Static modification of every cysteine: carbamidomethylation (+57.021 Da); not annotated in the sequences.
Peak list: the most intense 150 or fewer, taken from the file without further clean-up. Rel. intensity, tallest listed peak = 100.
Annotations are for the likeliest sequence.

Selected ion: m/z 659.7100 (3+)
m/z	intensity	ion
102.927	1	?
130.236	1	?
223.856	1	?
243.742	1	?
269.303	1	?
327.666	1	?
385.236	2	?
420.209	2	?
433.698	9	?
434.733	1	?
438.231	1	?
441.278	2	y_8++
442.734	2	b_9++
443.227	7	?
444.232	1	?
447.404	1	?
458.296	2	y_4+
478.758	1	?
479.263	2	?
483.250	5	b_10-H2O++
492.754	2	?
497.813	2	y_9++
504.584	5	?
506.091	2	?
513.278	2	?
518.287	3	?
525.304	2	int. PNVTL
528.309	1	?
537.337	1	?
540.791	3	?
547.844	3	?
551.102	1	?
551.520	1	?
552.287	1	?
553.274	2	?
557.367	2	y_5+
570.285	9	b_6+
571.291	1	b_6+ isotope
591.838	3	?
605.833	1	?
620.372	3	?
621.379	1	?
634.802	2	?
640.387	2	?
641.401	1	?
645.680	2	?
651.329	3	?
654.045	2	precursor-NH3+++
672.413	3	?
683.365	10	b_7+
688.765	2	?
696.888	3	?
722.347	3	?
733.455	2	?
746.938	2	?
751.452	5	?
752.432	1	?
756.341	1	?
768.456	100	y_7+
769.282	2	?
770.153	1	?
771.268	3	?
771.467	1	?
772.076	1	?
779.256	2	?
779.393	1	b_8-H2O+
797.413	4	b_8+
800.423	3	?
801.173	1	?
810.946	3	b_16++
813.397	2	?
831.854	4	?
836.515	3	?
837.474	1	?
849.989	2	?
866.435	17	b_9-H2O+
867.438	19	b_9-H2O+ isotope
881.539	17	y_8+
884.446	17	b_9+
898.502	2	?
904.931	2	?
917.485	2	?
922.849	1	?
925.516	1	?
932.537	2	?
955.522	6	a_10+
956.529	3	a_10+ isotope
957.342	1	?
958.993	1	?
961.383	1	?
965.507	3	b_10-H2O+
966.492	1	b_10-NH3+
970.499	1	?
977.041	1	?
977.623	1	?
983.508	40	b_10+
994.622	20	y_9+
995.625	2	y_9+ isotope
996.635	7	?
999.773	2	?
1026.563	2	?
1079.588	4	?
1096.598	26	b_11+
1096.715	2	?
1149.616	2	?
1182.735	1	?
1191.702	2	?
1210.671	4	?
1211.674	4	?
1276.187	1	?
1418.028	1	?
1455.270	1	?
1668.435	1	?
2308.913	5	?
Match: KDAPSALNSVIIPNVTLPK
ID confidence: very strong, 99%
Chemical formula: C89H153N23O27 | Source protein: Uncharacterized protein (PDIGIT_LOCUS10819, A0A9W4UKL6) | Protein positions: 114-132 | Protein's organism: Periconia digitata | Precursor neutral mass: 1976.108 Da

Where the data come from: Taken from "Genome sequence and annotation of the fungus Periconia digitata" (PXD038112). Biological source: Periconia digitata. Conditions of this sample: strain: Y3 (CNCM I-4278); material: mycelium. Enzyme used for proteolysis: trypsin. Instrument = timsTOF Pro.